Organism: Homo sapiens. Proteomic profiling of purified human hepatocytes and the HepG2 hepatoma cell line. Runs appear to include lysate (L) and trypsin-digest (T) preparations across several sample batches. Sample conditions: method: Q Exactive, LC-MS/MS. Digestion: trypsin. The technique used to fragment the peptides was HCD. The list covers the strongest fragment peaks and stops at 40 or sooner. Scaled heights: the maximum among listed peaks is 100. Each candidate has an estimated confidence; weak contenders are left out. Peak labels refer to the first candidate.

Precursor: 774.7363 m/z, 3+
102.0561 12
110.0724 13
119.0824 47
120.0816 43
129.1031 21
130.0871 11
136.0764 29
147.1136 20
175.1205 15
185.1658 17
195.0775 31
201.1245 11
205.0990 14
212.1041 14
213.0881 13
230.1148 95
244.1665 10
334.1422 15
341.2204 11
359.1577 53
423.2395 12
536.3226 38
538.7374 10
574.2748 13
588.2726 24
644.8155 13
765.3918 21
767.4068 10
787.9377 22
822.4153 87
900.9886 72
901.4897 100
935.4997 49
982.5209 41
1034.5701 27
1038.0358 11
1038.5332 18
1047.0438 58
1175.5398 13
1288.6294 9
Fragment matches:
ion	m/z
y_1 +R	175.1205
y_3 +TF	423.2395
y_4 +I	536.3226
y_6 +ND	765.3918
y_7 +G	822.4153
y_8 +I	935.4997
y_9 +V	1034.5701
y_14²⁺	787.9377
y_16²⁺ +PE	900.9886
y_17²⁺ +Y	982.5209
y_18²⁺ +E	1047.0438
b_2 +TQ	230.1148
b_3 +E	359.1577
b_9²⁺	538.7374
b_10 +V	1175.5398
b_10²⁺	588.2726
b_11 +I	1288.6294
b_11²⁺	644.8155
y_18-H2O²⁺	1038.0358
y_18-NH3²⁺	1038.5332
b_2-H2O	212.1041
b_2-NH3	213.0881
immonium E	102.0561
immonium F	120.0816
immonium Y	136.0764
y_16²⁺ isotope	901.4897
Sequence: TQEYPEGRDVIVIGNDITFR
Estimated probability: 99%
Precursor error: +9.4 ppm | Share of listed intensity explained: 79% | Bonds covered: 13 of 19 | From protein: Acetyl-CoA carboxylase 2 (ACACB, O00763) | Organism: Homo sapiens